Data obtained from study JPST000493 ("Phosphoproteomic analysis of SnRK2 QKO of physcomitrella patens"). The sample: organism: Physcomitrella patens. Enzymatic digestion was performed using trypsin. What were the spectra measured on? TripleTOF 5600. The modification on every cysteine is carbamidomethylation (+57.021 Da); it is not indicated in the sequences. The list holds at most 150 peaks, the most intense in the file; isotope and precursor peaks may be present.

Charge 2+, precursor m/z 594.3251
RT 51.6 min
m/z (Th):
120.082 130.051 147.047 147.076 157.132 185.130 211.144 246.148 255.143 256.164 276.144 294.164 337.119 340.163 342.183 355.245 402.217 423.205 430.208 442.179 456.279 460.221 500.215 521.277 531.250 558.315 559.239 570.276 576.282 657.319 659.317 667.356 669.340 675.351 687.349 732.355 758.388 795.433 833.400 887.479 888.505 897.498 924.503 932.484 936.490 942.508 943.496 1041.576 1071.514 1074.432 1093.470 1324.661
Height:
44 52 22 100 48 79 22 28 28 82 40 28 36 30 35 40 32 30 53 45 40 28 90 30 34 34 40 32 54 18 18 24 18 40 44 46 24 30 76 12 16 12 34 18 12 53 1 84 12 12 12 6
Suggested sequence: ALAVTGPGGAFVQ
Reliability: 0.99
Modified residues: none
Elemental formula: C54H86N14O16
Theoretical neutral mass: 1186.6346 Da
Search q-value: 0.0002
Measured neutral mass: 1186.636 Da
Specificity: one end was not made by the enzyme
Peak identities:
m/z 120.08: F immonium
m/z 130.05: y1-NH3
m/z 147.08: y1
m/z 157.13: a2
m/z 185.13: b2
m/z 246.15: y2
m/z 256.16: b3
m/z 430.21: internal PGGAF
m/z 456.28: b5
m/z 521.28: y5
m/z 675.35: y7
m/z 732.36: y8
m/z 795.43: b10
m/z 833.40: y9
m/z 924.50: b11-H2O
m/z 932.48: y10
m/z 942.51: b11
m/z 1041.58: b12